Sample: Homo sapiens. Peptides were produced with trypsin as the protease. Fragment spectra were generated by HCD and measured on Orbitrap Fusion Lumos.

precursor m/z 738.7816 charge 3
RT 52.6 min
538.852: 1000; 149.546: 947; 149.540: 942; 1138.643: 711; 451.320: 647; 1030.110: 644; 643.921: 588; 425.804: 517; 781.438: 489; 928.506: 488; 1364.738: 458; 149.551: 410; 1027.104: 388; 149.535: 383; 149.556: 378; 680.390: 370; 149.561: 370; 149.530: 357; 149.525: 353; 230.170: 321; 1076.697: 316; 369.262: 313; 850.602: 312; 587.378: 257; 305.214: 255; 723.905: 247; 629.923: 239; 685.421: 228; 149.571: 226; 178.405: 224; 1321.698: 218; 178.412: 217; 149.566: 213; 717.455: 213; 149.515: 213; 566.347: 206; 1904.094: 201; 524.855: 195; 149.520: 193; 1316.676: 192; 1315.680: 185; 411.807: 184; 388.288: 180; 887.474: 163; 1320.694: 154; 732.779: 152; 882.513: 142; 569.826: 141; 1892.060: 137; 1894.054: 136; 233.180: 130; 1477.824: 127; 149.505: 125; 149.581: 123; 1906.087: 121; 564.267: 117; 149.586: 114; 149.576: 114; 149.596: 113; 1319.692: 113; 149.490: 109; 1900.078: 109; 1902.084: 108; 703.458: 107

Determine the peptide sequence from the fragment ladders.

The neutral mass of the precursor (m/z 738.7816, 3+) is 2213.323 Da.

y ladder from the C-terminus, baseline water + proton = 19.018:
y1 451.320: +432.302 = K(+304.21)
y2 566.347: +115.027 = D
y3 680.390: +114.043 = N
y4 781.438: +101.048 = T
y5 928.506: +147.068 = F
y7 1138.643: +210.137 = a mass that would fit L/I + P
y9 1364.738: +226.095 = a mass that would fit E + P
y10 1477.824: +113.086 = L/I
Gap from the last y ion to MH+: 736.51 = K(+304.21) with the terminal +304.21

b series, read from the N-terminus, starting from a proton (1.007):
b2 850.602: +849.595 = a mass that would fit K(+304.21) + L/I, after taking off the terminal +304.21
b4 1076.697: +226.095 = a mass that would fit E + P

These steps get as far as (tmtpro)-K(tmtpro)L[gap 226.095][gap 210.137]FTNDK(tmtpro), leaving the gaps open. L = Leu or Ile.

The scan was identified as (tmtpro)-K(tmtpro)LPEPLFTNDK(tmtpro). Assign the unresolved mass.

- PE: calculated 226.095, observed 226.095
- PL: calculated 210.137, observed 210.137
Its calculated mass is 2213.324 Da, and the precursor gives 2213.323.

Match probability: 99%
Marked peaks: tag ion 305.21, b1++ 369.26, b2++ 425.80, y1+ 451.32, b4++ 538.85, y2+ 566.35, y7++ 569.83, b5++ 587.38, b6++ 643.92, y3+ 680.39, b7++ 717.46, p-H2O+++ 732.78, y4+ 781.44, b2+ 850.60, b10++ 882.51, y5+ 928.51, b4+ 1076.70, y7+ 1138.64, y9+ 1364.74, y10+ 1477.82